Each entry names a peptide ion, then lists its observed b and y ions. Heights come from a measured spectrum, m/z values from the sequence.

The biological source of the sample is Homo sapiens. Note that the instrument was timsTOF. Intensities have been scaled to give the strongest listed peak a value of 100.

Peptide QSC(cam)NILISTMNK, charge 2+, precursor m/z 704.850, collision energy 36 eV
<pre>
580.276 100.00 <y5>
806.444 58.25 <y7>
693.360 39.18 <y6>
490.171 19.24 <b4>
392.196 17.54 <y3>
493.244 14.15 <y4>
916.456 12.87 <b8>
716.340 12.45 <b6>
603.255 10.75 <b5>
1193.602 10.04 <y10>
1148.544 8.77 <b10>
919.528 6.79 <y8>
1033.571 5.80 <y9>
376.129 5.23 <b3>
1280.634 2.97 <y11>
</pre>

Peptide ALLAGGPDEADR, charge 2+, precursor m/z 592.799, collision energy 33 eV
<pre>
887.385 100.00 <y9>
816.348 73.58 <y8>
1000.469 60.64 <y10>
702.305 48.44 <y6>
759.327 37.30 <y7>
369.250 33.94 <b4>
298.213 29.00 <b3>
490.226 18.40 <y4>
361.183 15.28 <y3>
605.253 13.21 <y5>
1010.479 9.33 <b11>
</pre>

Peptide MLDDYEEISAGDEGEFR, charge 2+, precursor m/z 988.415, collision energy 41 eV
<pre>
475.186 100.00 <b4>
638.249 95.36 <b5>
752.321 87.70 <y6>
880.380 86.13 <y8>
809.342 83.06 <y7>
896.334 79.98 <b7>
1338.581 75.39 <y12>
967.412 73.83 <y9>
1209.538 50.78 <y11>
1009.418 46.14 <b8>
1080.496 39.99 <y10>
</pre>

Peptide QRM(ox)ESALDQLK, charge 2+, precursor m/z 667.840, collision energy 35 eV
<pre>
388.255 100.00 <y3>
832.398 98.88 <b7>
648.277 81.10 <b5>
1075.484 75.54 <b9>
561.245 64.45 <b4>
903.478 64.45 <y8>
947.425 62.21 <b8>
616.366 55.57 <y5>
1188.568 51.12 <b10>
719.314 47.78 <b6>
503.282 46.66 <y4>
</pre>

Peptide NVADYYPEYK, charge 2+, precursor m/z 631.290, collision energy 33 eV
<pre>
536.271 100.00 <y4>
285.156 56.10 <b3>
1048.462 53.08 <y8>
862.398 36.23 <y6>
310.176 34.18 <y2>
977.425 31.64 <y7>
400.183 29.59 <b4>
1147.531 29.59 <y9>
699.335 25.51 <y5>
</pre>